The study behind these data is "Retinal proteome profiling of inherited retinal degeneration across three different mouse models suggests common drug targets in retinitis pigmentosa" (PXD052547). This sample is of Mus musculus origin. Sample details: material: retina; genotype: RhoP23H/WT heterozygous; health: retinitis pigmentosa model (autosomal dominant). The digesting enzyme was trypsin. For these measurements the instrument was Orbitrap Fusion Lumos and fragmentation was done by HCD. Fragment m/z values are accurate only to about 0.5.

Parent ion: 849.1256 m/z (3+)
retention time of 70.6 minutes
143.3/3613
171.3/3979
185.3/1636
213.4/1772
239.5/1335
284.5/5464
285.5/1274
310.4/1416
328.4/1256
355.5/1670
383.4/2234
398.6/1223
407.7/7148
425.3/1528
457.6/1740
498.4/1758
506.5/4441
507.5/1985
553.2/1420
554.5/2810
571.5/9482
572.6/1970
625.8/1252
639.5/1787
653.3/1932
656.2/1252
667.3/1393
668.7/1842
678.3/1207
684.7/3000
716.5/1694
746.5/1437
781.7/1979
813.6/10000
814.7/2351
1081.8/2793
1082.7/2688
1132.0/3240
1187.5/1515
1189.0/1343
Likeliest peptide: AVLVDLN[Deamidated]GTLHIEDAAVPGAQEALK
Conf.: possible
Competing matches: AVLVDLNGTLHIEDAAVPGAQEALK at M+1 - unlikely
Annotated peaks (first sequence):
* 143.3 = a2
* 171.3 = b2
* 284.5 = b3
* 383.4 = b4
* 407.7 = y8^2+
* 498.4 = b5
* 716.5 = y7
* 746.5 = b14^2+
* 813.6 = y8
* 814.7 = y8 13C
* 1132.0 = y22^2+